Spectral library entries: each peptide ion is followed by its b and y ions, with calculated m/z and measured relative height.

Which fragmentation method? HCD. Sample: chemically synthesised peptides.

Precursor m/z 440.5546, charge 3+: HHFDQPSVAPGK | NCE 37
mz[138.066]=2 <b2++>
mz[147.113]=12 <y1>
mz[151.097]=1 <y3++>
mz[204.134]=24 <y2>
mz[211.600]=1 <b3++>
mz[269.114]=23 <b4++>
mz[275.125]=57 <b2>
mz[301.187]=100 <y3>
mz[328.192]=4 <y7++>
mz[333.143]=4 <b5++>
mz[372.224]=24 <y4>
mz[381.670]=1 <b6++>
mz[422.194]=6 <b3>
mz[425.186]=1 <b7++>
mz[471.293]=5 <y5>
mz[537.220]=21 <b4>
mz[558.325]=10 <y6>
mz[655.377]=5 <y7>
mz[665.279]=11 <b5>

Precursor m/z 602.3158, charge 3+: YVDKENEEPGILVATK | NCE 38
mz[147.113]=56 <y1>
mz[248.160]=46 <y2>
mz[263.139]=36 <b2>
mz[319.198]=63 <y3>
mz[378.166]=11 <b3>
mz[399.758]=57 <y8++>
mz[418.266]=55 <y4>
mz[506.261]=7 <b4>
mz[531.350]=54 <y5>
mz[635.304]=16 <b5>
mz[644.434]=14 <y6>
mz[701.456]=55 <y7>
mz[714.391]=5 <y13++>
mz[749.346]=16 <b6>
mz[798.508]=100 <y8>
mz[878.389]=18 <b7>
mz[1007.432]=4 <b8>
mz[1299.679]=4 <y12>

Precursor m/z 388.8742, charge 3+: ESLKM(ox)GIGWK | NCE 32
mz[147.113]=77 <y1>
mz[195.610]=2 <y3++>
mz[217.082]=2 <b2>
mz[390.214]=100 <y3>
mz[458.261]=1 <b4>
mz[474.770]=3 <y8++>
mz[503.298]=9 <y4>
mz[518.286]=2 <y9++>
mz[560.319]=19 <y5>
mz[707.354]=8 <y6>
mz[835.449]=3 <y7>

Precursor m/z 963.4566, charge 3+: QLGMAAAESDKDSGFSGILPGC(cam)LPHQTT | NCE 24
mz[242.150]=8 <b2>
mz[299.171]=5 <b3>
mz[349.172]=2 <y3>
mz[430.212]=4 <b4>
mz[457.213]=1 <y8++>
mz[486.231]=1 <y4>
mz[501.249]=4 <b5>
mz[505.740]=25 <y9++>
mz[562.282]=12 <y10++>
mz[572.286]=4 <b6>
mz[583.283]=15 <y5>
mz[643.323]=3 <b7>
mz[681.304]=1 <b14++>
mz[690.851]=2 <y13++>
mz[696.367]=2 <y6>
mz[754.838]=2 <b15++>
mz[772.366]=4 <b8>
mz[798.354]=2 <b16++>
mz[826.865]=10 <b17++>
mz[856.398]=3 <y7>
mz[883.407]=16 <b18++>
mz[913.420]=7 <y8>
mz[939.949]=11 <b19++>
mz[1010.472]=100 <y9>
mz[1059.002]=2 <y20++>
mz[1123.556]=21 <y10>
mz[1153.543]=1 <b23++>
mz[1159.042]=6 <y22++>
mz[1194.560]=9 <y23++>
mz[1217.547]=1 <b12>
mz[1230.079]=6 <y24++>
mz[1293.662]=3 <y12>
mz[1295.599]=2 <y25++>
mz[1304.579]=2 <b13>
mz[1324.110]=13 <y26++>
mz[1361.600]=1 <b14>
mz[1380.694]=3 <y13>
mz[1508.669]=1 <b15>
mz[1652.722]=1 <b17>
mz[1765.806]=3 <b18>
mz[1878.890]=3 <b19>

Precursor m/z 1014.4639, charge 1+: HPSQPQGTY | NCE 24
mz[235.119]=13 <b2>
mz[322.151]=3 <b3>
mz[450.210]=32 <b4>
mz[547.262]=4 <b5>
mz[565.262]=100 <y5>
mz[675.321]=7 <b6>
mz[693.320]=13 <y6>
mz[780.352]=93 <y7>
mz[833.390]=11 <b8>
mz[877.405]=77 <y8>

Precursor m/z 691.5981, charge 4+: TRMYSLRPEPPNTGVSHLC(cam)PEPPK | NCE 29
mz[147.113]=18 <y1>
mz[171.113]=10 <y3++>
mz[244.166]=40 <y2>
mz[341.218]=100 <y3>
mz[454.742]=8 <b7++>
mz[489.247]=10 <y8++>
mz[503.269]=5 <b8++>
mz[532.763]=7 <y9++>
mz[567.314]=15 <y5>
mz[567.790]=25 <b9++>
mz[616.316]=8 <b10++>
mz[641.988]=23 <b17+++>
mz[671.339]=7 <y18+++>
mz[679.683]=25 <b18+++>
mz[721.864]=14 <b12++>
mz[727.344]=20 <y6>
mz[733.026]=45 <b19+++>
mz[772.388]=8 <b13++>
mz[792.399]=9 <y21+++>
mz[800.899]=28 <b14++>
mz[808.391]=80 <b21+++>
mz[815.406]=21 <y15++>
mz[840.428]=28 <y7>
mz[850.433]=32 <b15++>
mz[893.949]=31 <b16++>
mz[928.454]=5 <y17++>
mz[962.478]=11 <b17++>
mz[1005.530]=7 <b8>
mz[1019.020]=6 <b18++>
mz[1064.519]=13 <y9>

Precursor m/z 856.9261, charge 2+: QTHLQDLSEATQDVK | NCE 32
mz[147.113]=60 <y1>
mz[230.114]=12 <b2>
mz[246.181]=98 <y2>
mz[361.208]=41 <y3>
mz[367.172]=68 <b3>
mz[480.257]=34 <b4>
mz[489.267]=19 <y4>
mz[526.754]=12 <b9++>
mz[590.314]=56 <y5>
mz[608.315]=16 <b5>
mz[612.796]=12 <b11++>
mz[661.352]=30 <y6>
mz[742.373]=100 <y13++>
mz[790.394]=17 <y7>
mz[836.426]=24 <b7>
mz[877.426]=49 <y8>
mz[990.510]=46 <y9>
mz[1105.537]=77 <y10>
mz[1123.538]=20 <b10>
mz[1233.596]=74 <y11>
mz[1346.680]=77 <y12>
mz[1467.671]=14 <b13>